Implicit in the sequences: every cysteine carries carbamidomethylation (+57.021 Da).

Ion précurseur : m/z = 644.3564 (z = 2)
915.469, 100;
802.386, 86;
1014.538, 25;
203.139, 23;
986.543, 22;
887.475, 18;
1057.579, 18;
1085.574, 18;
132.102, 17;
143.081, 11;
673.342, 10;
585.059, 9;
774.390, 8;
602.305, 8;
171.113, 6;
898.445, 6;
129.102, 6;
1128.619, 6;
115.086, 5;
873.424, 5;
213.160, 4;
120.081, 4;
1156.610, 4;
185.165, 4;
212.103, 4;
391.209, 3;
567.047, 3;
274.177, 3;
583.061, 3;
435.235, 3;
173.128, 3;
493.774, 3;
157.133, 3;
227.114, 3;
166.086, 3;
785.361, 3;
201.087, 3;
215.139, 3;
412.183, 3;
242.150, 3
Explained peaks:
  132.102 y1
  203.139 y2
  274.177 y3
  391.209 b3
  602.305 b5
  673.342 b6
  802.386 b7
  915.469 b8
  1014.538 b9
  1085.574 b10
  1156.610 b11
  227.114 b2-NH3
  785.361 b7-NH3
  898.445 b8-NH3
  774.390 a7
  887.475 a8
  986.543 a9
  1057.579 a10
  1128.619 a11
  115.086 int AA-CO
  143.081 int AA
  171.113 int VA
  185.165 int LV-CO
  201.087 int AE
  212.103 int PN
  213.160 int LV
  242.150 int VAA
  412.183 int PNAE
  120.081 immonium F
Peptide call: SRFPNAELVAAL (99%)
PTMs: none; Precursor mass error: -0.0 ppm; Bonds covered: 8 of 11; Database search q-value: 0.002; Source protein: Putative aminopeptidase W07G4.4 (lap-2, Q27245); Location: 124-135; Species: Caenorhabditis elegans; Measured neutral mass: 1286.698 Da; Peptide ends: one end was not made by the enzyme; Order taken from the database: S1-F3, P4-N5

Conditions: This one is from Caenorhabditis elegans. Experimental condition: strain: syp-4::ha(ie29); gfp::cosa-1(meIs8); genotype: HA-tagged SYP-4, GFP-tagged COSA-1; material: meiotic nuclei from germline; time: young adult (48 hours after L1); medium: peptone-enriched nematode growth medium with E. coli OP50; treatment: bait: anti-HA antibody (SYP-4::HA); extract: anti-HA immunoprecipitation, in-gel digestion. The digesting enzyme was chymotrypsin.